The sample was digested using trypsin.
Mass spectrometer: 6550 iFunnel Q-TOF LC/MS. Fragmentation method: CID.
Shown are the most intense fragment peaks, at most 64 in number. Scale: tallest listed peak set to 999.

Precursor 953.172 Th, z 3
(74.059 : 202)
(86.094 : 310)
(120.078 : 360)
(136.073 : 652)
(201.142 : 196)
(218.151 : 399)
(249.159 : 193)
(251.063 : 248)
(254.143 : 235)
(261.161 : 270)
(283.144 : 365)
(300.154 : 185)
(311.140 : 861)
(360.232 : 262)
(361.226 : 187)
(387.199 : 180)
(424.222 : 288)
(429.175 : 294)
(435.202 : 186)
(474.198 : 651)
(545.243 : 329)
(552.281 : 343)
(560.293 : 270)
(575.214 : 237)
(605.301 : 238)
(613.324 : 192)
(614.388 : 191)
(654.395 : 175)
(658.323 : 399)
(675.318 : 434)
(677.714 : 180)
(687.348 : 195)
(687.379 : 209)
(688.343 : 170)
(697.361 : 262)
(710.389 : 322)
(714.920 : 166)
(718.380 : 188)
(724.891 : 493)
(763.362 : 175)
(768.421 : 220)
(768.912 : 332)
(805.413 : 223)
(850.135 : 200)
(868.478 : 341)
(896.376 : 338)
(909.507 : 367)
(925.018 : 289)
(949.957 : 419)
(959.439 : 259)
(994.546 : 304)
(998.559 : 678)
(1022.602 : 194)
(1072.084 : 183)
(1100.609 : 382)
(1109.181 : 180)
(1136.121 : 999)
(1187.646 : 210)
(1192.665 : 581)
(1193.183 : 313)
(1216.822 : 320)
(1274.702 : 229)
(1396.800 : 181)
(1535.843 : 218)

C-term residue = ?
Lysine, K.

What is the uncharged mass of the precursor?
2856.494 Da [(m/z − 1.00728) × 3].

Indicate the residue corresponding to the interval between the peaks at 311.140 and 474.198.
Gap 163.058: tyrosine (Y), residue mass 163.063.

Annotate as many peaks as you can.
y1++ (74.059) | imm. L/I (86.094) | imm. F (120.078) | imm. Y (136.073) | y2+ (218.151) | FL internal (261.161) | a2+ (283.144) | VAE internal (300.154) | b2+ (311.140) | FYI internal (424.222) | b3+ (474.198) | b5+ (658.323) | y7+ (697.361) | y15++ (768.421) | y17++ (868.478) | y9+ (909.507) | y18++ (925.018) | y19++ (998.559) | y10+ (1022.602) | y20++ (1072.084) | y21++ (1100.609) | y22++ (1136.121) | y23++ (1192.665) | y15+ (1535.843)

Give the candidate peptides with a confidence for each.
YFYIAGFFLTVSPESILLVAEHAAAK
Confidence in the match: 0.90
Alternatives: none